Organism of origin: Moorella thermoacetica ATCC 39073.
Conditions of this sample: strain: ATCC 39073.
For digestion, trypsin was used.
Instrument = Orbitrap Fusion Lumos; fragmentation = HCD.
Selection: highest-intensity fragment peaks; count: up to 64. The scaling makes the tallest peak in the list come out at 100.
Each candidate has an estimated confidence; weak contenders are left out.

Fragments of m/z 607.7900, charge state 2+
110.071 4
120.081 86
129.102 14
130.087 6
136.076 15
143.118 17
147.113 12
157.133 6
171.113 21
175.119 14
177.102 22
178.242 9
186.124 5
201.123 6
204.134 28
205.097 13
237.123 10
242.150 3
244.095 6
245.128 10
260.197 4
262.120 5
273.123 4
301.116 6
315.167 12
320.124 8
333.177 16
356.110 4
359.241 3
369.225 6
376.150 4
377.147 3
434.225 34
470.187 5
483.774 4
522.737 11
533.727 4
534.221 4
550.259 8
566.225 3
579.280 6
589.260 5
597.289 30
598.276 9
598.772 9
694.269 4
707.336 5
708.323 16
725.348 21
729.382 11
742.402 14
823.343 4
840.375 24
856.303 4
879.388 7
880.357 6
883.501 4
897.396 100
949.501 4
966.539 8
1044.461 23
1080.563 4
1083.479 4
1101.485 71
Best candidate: LGFGDQYTEGK
Confidence: firm, 99%
Molecular formula: C54H79N13O19 | Mass error: +3.2 ppm | Backbone bonds with an ion: 10 of 10 | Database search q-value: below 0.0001
Fragment assignments: 147.113 = y1 +K; 204.134 = y2 +G; 333.177 = y3 +E; 434.225 = y4 +T; 597.289 = y5 +Y; 725.348 = y6 +Q; 840.375 = y7 +D; 897.396 = y8 +G; 1044.461 = y9 +F; 522.737 = y9(2+); 1101.485 = y10 +G; 171.113 = b2 +LG; 129.102 = y1-H2O; 130.087 = y1-NH3; 186.124 = y2-H2O; 315.167 = y3-H2O; 579.280 = y5-H2O; 707.336 = y6-H2O; 708.323 = y6-NH3; 823.343 = y7-NH3; 879.388 = y8-H2O; 1083.479 = y10-H2O; 143.118 = a2; 177.102 = internal GF-CO; 205.097 = internal GF; 244.095 = internal DQ; 262.120 = internal GFG; 301.116 = internal GDQ; 320.124 = internal FGD; 377.147 = internal GFGD; 120.081 = F immonium; 136.076 = Y immonium